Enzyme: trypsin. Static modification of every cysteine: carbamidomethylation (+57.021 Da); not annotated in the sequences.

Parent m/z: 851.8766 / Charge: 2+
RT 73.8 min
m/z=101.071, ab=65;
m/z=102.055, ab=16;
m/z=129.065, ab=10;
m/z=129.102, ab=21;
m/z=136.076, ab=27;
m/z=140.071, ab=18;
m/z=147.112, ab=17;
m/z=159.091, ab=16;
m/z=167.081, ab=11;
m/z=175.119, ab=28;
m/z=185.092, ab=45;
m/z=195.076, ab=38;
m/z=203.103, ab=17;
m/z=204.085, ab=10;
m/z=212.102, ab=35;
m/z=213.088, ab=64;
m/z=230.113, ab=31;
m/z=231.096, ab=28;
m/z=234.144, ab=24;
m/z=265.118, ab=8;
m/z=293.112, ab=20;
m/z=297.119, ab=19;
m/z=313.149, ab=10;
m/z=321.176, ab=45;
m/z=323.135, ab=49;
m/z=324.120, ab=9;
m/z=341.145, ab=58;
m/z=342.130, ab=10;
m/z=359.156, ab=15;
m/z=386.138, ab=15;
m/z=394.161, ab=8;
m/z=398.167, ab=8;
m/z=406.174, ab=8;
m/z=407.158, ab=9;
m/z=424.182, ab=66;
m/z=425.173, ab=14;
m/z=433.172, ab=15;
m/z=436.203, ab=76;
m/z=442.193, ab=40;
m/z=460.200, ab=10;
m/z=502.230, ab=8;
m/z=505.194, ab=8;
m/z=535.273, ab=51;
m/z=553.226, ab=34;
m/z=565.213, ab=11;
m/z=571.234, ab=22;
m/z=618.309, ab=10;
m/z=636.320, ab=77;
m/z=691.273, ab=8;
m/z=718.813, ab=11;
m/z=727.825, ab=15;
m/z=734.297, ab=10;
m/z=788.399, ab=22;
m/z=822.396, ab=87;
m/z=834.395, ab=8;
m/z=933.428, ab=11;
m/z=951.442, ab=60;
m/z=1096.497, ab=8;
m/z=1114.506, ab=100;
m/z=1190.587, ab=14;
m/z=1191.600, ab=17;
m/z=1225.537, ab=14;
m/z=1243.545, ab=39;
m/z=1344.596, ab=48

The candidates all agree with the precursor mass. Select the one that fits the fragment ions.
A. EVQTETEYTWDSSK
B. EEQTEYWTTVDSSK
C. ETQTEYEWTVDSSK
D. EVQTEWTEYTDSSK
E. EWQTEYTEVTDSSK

Answer: C, ETQTEYEWTVDSSK.

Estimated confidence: 0.99
Marked peaks:
101.071  imm. Q
102.055  a1
129.102  y1-H2O
136.076  imm. Y
147.112  y1
159.091  imm. W
203.103  a2
212.102  int. TQ-H2O
213.088  b2-H2O
230.113  int. TQ
231.096  b2
234.144  y2
265.118  int. EY-CO
293.112  int. EY
321.176  y3
341.145  b3-H2O
342.130  b3-NH3
359.156  b3
394.161  int. TEY
436.203  y4
442.193  b4-H2O
460.200  b4
502.230  int. WTVD
535.273  y5
571.234  b5-H2O
618.309  y6-H2O
636.320  y6
727.825  y12-H2O^2
734.297  b6-H2O
822.396  y7
933.428  y8-H2O
951.442  y8
1096.497  y9-H2O
1114.506  y9
1225.537  y10-H2O
1243.545  y10
1344.596  y11